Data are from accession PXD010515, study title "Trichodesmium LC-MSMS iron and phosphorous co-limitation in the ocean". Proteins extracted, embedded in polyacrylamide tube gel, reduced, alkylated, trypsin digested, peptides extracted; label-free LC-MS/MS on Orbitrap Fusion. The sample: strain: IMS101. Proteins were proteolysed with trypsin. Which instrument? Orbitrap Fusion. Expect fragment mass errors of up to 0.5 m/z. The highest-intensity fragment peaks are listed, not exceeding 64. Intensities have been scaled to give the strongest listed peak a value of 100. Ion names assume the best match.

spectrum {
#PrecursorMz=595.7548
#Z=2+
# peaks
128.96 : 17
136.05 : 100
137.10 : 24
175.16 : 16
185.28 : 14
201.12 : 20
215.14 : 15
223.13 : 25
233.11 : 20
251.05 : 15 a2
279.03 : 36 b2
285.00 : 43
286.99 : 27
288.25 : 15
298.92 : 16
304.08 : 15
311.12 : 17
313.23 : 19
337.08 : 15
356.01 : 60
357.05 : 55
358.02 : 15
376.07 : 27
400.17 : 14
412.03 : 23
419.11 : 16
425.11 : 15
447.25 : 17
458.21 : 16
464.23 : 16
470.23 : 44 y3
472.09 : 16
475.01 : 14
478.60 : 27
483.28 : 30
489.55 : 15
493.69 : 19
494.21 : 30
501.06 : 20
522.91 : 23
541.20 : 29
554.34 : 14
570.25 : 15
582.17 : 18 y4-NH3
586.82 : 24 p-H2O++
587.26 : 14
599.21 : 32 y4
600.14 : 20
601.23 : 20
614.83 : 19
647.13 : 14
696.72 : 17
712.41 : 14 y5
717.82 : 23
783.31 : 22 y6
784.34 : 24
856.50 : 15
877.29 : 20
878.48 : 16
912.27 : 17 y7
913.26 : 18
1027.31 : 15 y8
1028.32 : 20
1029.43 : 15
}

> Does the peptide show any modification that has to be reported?
Yes. Modification(s): carbamidomethylation on C7.

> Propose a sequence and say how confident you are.
YDEAIEC(cam)YK, probability 99%